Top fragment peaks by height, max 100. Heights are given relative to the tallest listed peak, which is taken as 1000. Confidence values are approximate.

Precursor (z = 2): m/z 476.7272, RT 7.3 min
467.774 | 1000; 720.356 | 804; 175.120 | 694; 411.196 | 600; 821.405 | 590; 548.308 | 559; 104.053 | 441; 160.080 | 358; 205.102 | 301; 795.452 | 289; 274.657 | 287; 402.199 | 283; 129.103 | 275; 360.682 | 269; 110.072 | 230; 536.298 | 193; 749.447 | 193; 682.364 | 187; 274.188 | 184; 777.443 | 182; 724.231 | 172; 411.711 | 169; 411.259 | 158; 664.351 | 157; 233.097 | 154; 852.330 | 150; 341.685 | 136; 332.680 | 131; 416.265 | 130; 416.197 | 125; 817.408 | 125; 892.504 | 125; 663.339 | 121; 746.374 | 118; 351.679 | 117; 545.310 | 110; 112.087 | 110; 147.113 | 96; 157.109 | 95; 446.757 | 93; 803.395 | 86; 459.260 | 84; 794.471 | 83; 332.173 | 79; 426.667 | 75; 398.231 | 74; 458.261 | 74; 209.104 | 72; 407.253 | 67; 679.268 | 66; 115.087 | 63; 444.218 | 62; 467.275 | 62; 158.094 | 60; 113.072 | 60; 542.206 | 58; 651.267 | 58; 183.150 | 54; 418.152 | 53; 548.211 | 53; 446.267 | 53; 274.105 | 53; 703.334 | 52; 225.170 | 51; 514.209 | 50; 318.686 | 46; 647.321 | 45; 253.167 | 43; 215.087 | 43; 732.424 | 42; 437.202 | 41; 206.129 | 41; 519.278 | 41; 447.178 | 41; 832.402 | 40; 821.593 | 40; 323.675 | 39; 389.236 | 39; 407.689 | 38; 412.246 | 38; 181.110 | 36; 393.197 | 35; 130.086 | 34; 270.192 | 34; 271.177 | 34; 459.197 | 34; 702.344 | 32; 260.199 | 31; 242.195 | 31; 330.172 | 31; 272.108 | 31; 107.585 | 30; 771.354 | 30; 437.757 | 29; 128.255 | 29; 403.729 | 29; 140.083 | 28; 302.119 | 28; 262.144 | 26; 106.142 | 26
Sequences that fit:
1) MTGDHHVR (99%)
Mods: none; Monoisotopic mass: 951.4345 Da; Bonds covered: 7 of 7; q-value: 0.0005; Stretches of unproven order: none
Assigned peaks: 175.120 = y1+ +R, 274.188 = y2+ +V, 548.308 = y4+ +HH, 274.657 = y4++, 663.339 = y5+ +D, 332.173 = y5++, 720.356 = y6+ +G, 360.682 = y6++, 821.405 = y7+ +T, 233.097 = b2+ +MT, 542.206 = b5+ +GDH, 679.268 = b6+ +H, 157.109 = y1-H2O+, 158.094 = y1-NH3+, 702.344 = y6-H2O+, 703.334 = y6-NH3+, 351.679 = y6-H2O++, 803.395 = y7-H2O+, 402.199 = y7-H2O++, 215.087 = b2-H2O+, 272.108 = b3-H2O+, 205.102 = a2+, 514.209 = a5+, 651.267 = a6+, 274.105 = int(TGD), 447.178 = int(GDHH), 104.053 = immonium M, 110.072 = immonium H, 112.087 = immonium R-NH3

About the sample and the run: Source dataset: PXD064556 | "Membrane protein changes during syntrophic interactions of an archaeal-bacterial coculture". Organisms in this study: Nitratidesulfovibrio vulgaris str. Hildenborough and Methanococcus maripaludis S2. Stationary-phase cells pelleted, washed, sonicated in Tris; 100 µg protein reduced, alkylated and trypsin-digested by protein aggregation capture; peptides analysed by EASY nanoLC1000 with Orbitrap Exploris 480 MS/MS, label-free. Experimental condition: material: whole cells; medium: CCMA medium, anaerobic, 37 °C; time: stationary phase. Protease: trypsin. Which instrument and fragmentation? Orbitrap Exploris 480 and HCD.